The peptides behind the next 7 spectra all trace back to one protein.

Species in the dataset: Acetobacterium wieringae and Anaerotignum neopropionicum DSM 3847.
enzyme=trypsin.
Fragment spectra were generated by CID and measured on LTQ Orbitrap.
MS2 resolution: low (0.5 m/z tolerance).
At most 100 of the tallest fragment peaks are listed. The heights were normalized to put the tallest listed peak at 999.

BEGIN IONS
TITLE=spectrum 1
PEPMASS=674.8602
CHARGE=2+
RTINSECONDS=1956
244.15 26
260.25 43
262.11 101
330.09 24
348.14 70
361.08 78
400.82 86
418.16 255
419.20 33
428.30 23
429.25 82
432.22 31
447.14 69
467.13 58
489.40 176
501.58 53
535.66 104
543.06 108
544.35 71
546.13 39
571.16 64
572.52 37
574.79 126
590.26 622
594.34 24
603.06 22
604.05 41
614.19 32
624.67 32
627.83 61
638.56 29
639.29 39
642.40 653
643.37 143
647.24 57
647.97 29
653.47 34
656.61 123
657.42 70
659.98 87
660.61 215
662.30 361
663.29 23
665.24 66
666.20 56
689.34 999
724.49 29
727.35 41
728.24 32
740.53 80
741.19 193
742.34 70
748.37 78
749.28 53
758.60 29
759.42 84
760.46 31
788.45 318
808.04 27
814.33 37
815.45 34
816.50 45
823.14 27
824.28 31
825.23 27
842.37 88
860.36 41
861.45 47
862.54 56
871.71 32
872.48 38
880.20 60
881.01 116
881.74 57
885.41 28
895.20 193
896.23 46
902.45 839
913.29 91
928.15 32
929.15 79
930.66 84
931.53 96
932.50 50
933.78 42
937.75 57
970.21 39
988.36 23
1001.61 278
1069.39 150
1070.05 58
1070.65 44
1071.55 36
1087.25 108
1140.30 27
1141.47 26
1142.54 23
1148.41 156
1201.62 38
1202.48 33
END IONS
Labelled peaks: y2-H2O 244.15, y2 262.11, b3-H2O 330.09, b3 348.14, y3 361.08, y4 418.16, b4-H2O 429.25, b4 447.14, y5 489.40, b5-H2O 543.06, b5-NH3 544.35, y11++ 574.79, y6 590.26, b6-H2O 642.40, y7 689.34, b7 759.42, b7 isotope 760.46, y8 788.45, b8-H2O 842.37, b8 860.36, y9-NH3 885.41, y9 902.45, b9 931.53, b9 isotope 932.50, b10 988.36, y10 1001.61, b11-H2O 1069.39, y11 1148.41, y12-H2O 1201.62
Candidate peptides:
- EAFVNVVTAGVDK (99%)

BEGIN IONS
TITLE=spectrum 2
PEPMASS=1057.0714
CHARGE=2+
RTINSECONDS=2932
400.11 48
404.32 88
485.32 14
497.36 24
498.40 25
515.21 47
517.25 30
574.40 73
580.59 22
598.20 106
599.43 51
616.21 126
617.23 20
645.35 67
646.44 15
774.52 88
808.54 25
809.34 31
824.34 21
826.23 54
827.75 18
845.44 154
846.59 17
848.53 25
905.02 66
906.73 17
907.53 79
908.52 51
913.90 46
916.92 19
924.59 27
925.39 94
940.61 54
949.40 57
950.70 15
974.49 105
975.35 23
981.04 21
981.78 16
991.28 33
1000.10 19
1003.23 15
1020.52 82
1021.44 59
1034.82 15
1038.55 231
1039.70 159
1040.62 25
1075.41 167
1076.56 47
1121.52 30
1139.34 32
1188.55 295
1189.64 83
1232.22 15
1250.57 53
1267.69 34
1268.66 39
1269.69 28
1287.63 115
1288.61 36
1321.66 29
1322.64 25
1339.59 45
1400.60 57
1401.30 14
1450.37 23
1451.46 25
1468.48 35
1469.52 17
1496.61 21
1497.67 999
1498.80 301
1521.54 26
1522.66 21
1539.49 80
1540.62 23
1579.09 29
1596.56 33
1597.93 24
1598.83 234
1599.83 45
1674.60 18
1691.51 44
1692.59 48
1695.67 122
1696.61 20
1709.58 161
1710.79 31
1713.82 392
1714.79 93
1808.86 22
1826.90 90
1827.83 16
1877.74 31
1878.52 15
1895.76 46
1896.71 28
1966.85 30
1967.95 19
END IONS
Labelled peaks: b4 400.11, y3 404.32, b5 515.21, y4 517.25, y5 574.40, b6-H2O 598.20, b6 616.21, b6 isotope 617.23, y6 645.35, y6 isotope 646.44, y7 774.52, b8-H2O 808.54, b8-NH3 809.34, b8 826.23, y8 845.44, y8 isotope 846.59, b9-H2O 907.53, y17++ 913.90, b9 925.39, y18++ 949.40, y9 974.49, y9 isotope 975.35, b10-H2O 1020.52, b10 1038.55, b10 isotope 1039.70, y10 1075.41, y10 isotope 1076.56, b11-H2O 1121.52, y11 1188.55, y11 isotope 1189.64, b12-H2O 1250.57, b12 1268.66, y12 1287.63, y12 isotope 1288.61, b13-H2O 1321.66, b13 1339.59, y13 1400.60, y14 1497.67, y14 isotope 1498.80, b15 1539.49, b15 isotope 1540.62, b16 1596.56, y15 1598.83, y15 isotope 1599.83, y16-H2O 1695.67, y16-H2O isotope 1696.61, b17 1709.58, y16 1713.82, y16 isotope 1714.79, y17-H2O 1808.86, y17 1826.90, y17 isotope 1827.83, b18 1895.76, b18 isotope 1896.71, b19 1966.85, b19 isotope 1967.95
Candidate peptides:
- NTAIDTPIVITEAEAGLWAK (90%)

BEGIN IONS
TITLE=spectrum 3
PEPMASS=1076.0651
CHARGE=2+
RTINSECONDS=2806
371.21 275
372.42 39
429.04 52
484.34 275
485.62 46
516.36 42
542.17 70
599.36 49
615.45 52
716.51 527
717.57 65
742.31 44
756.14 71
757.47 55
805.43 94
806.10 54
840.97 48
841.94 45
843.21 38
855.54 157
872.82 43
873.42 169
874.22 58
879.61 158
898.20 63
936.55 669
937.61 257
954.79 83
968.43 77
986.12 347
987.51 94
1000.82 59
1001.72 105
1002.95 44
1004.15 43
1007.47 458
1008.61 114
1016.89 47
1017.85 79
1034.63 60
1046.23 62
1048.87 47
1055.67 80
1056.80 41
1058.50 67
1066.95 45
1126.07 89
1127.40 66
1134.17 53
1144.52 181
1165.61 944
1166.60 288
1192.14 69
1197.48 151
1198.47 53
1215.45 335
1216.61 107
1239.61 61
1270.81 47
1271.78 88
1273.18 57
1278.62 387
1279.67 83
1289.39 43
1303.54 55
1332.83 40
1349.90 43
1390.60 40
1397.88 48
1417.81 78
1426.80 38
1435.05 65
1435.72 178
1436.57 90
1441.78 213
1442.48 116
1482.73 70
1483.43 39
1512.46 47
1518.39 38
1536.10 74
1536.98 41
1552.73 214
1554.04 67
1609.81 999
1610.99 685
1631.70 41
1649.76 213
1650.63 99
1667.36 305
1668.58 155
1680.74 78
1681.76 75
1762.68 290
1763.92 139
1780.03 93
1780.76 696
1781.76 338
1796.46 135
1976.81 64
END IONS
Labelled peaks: y3 371.21, y4 484.34, b5 542.17, y5 615.45, y6 716.51, y6 isotope 717.57, y15++ 805.43, y16++ 840.97, b8-H2O 855.54, b8 873.42, y7 879.61, y8 936.55, y8 isotope 937.61, b9-H2O 968.43, y9 1007.47, y9 isotope 1008.61, b11 1144.52, y11 1165.61, y11 isotope 1166.60, b12 1215.45, b12 isotope 1216.61, y12 1278.62, y12 isotope 1279.67, b14-H2O 1417.81, b14 1435.72, b14 isotope 1436.57, y13 1441.78, y15 1609.81, y15 isotope 1610.99, b16-H2O 1649.76, b16-H2O isotope 1650.63, b17 1780.76, b17 isotope 1781.76
Candidate peptides:
- IELDAPAYISAAGYTMLPVR (99%)

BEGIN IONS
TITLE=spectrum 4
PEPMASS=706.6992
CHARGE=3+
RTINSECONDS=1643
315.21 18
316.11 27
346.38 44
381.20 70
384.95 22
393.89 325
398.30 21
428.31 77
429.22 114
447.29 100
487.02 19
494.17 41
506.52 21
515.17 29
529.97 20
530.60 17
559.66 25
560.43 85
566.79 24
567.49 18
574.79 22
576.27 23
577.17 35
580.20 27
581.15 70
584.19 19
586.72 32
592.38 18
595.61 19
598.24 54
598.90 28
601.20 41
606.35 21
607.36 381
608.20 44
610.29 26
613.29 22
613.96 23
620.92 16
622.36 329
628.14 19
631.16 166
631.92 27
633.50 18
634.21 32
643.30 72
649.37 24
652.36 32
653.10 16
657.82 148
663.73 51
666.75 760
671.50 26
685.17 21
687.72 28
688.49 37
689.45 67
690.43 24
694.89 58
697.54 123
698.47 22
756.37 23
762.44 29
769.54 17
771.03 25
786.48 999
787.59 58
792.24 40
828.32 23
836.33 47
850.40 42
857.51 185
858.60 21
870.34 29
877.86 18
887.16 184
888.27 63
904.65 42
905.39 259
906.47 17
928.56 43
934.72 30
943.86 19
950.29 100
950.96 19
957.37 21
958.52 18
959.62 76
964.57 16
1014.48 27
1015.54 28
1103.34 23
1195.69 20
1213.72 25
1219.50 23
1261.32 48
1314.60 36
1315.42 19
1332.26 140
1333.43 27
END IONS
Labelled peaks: y7++ 393.89, y4-H2O or y8++ 429.22, y4 447.29, y5 560.43, y12++ 607.36, b13-H2O++ 622.36, b13++ 631.16, b14-H2O++ 657.82, b14++ 666.75, y6 689.45, y7 786.48, y7 isotope 787.59, y8 857.51, y8 isotope 858.60, b18++ 887.16, b9 905.39, b9 isotope 906.47, y9 928.56, y19++ 959.62, y10 1015.54, y12 1213.72
Candidate peptides:
- TVYVNGSAIPTSAAPEITNGR (99%)

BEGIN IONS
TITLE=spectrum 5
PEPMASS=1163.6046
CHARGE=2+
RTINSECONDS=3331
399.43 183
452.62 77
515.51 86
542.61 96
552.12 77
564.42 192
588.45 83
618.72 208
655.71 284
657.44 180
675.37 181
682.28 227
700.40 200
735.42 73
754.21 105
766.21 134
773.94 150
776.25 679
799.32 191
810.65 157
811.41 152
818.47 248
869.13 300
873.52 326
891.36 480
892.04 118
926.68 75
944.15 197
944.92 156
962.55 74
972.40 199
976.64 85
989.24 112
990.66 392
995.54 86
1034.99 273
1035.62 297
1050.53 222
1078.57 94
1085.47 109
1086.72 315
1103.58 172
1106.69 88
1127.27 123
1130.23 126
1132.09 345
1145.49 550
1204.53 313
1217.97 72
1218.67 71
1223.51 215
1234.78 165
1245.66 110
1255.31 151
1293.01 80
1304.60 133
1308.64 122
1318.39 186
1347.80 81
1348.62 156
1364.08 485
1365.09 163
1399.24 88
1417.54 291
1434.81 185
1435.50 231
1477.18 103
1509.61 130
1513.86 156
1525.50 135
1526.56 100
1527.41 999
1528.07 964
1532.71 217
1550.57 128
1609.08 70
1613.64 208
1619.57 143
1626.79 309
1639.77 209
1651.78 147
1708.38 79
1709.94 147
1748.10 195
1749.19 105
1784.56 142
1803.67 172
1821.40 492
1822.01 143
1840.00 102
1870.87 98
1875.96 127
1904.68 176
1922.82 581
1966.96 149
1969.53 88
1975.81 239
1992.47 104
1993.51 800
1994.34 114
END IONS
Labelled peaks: y11++ 552.12, y7 675.37, b7-H2O 682.28, b7 700.40, y8 776.25, b8 799.32, y9 891.36, b9 962.55, y10-H2O 972.40, y10 990.66, y19++ 1034.99, y20++ 1078.57, y11-H2O 1085.47, y11 1103.58, y12 1204.53, b11 1223.51, b12-H2O 1318.39, b13-H2O 1417.54, b13 1435.50, y14-H2O 1509.61, y14 1527.41, b14-H2O 1532.71, b14 1550.57, y15 1626.79, b15 1651.78, b16 1708.38, b17-H2O 1803.67, b18-H2O 1904.68, b18 1922.82, b19-H2O 1975.81
Candidate peptides:
- AVSVDDLVYC(cam)TIVDTGITASVK (99%)

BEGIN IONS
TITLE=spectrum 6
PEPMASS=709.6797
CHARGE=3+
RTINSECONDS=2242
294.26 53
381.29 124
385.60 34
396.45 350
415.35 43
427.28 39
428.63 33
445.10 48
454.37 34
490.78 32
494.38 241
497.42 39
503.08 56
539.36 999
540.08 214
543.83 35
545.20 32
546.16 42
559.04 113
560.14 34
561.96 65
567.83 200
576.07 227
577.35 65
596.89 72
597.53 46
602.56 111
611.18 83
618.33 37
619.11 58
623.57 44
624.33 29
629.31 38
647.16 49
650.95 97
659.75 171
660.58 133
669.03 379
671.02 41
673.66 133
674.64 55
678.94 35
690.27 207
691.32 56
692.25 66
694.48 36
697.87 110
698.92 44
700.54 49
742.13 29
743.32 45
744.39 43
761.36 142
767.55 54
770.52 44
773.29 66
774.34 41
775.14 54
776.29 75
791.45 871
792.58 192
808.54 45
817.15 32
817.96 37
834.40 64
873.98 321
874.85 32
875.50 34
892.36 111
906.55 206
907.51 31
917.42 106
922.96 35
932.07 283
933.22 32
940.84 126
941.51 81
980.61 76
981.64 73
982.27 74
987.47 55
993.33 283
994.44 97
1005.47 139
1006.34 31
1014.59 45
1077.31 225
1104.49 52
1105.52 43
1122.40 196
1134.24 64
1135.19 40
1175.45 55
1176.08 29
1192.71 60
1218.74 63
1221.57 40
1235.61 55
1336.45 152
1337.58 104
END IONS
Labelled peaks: y2 294.26, y3 381.29, y7++ or b7++ 396.45, y4 or b9-H2O++ 494.38, y9++ 497.42, y10++ 561.96, b10++ 567.83, b5 576.07, b11++ 611.18, y11++ 618.33, b12-H2O++ or y12-H2O++ 659.75, y12++ or b12++ 669.03, b6 690.27, b6 isotope 691.32, y6 694.48, y7 791.45, y7 isotope 792.58, b16++ 873.98, b8 892.36, y8 906.55, y8 isotope 907.51, b17++ 917.42, y17-H2O++ 932.07, y17++ 940.84, y9 993.33, y9 isotope 994.44, b9 1005.47, b9 isotope 1006.34, y18++ 1014.59, y10 1122.40, b11 1221.57, y11 1235.61, b12 or y12 1336.45
Candidate peptides:
- VFDDVNTTLESDPAELSFK (99%)

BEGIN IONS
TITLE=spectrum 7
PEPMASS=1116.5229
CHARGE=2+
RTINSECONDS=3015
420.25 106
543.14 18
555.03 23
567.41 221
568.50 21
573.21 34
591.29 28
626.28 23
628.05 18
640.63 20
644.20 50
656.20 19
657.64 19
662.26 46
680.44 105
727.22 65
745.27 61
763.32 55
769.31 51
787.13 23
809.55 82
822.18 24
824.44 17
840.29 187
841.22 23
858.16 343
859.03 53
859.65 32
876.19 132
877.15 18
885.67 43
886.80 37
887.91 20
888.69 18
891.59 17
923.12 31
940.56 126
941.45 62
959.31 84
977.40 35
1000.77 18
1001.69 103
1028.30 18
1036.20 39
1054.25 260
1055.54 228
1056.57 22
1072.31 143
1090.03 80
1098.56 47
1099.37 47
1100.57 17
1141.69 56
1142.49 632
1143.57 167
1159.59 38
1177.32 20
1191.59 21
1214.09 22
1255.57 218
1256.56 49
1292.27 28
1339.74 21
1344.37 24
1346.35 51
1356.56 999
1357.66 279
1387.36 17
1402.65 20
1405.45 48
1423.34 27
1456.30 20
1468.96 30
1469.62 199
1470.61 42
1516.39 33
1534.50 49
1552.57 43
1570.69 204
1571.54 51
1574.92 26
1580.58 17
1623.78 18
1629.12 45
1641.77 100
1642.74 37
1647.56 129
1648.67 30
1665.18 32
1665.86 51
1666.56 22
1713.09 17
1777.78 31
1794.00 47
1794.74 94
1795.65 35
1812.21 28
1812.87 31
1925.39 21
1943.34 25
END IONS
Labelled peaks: y3 420.25, y4 567.41, y4 isotope 568.50, b6-H2O 573.21, b6 591.29, b7-H2O 644.20, y5 680.44, b8-H2O 745.27, b8 763.32, y6 809.55, b9-H2O 858.16, b9-H2O isotope 859.03, b9 876.19, b9 isotope 877.15, y7 940.56, y7 isotope 941.45, b10-H2O 959.31, b10 977.40, y18++ 1001.69, y8 1055.54, y8 isotope 1056.57, y9 1142.49, y9 isotope 1143.57, b12-H2O 1159.59, y10 1255.57, y10 isotope 1256.56, y11-NH3 1339.74, y11 1356.56, y11 isotope 1357.66, y12 1469.62, y12 isotope 1470.61, b15 1552.57, y13 1570.69, y13 isotope 1571.54, y14-H2O 1623.78, y14 1641.77, y14 isotope 1642.74, b16-H2O 1647.56, b16-H2O isotope 1648.67, b16 1665.86, b17-H2O 1794.74, b17-H2O isotope 1795.65, b17 1812.87
Candidate peptides:
- TESDSAATITISDMELFMNR (90%)

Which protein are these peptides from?
Copper amine oxidase-like N-terminal domain-containing protein (CLNEO_01590, A0A136WHZ4, Anaerotignum neopropionicum).

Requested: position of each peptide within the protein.
AVSVDDLVYCTIVDTGITASVK (196-217), VFDDVNTTLESDPAELSFK (452-470), NTAIDTPIVITEAEAGLWAK (521-540), TESDSAATITISDMELFMNR (588-607), EAFVNVVTAGVDK (659-671), IELDAPAYISAAGYTMLPVR (695-714), TVYVNGSAIPTSAAPEITNGR (753-773).

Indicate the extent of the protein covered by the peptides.
A total of 135 of 802 residues (17%).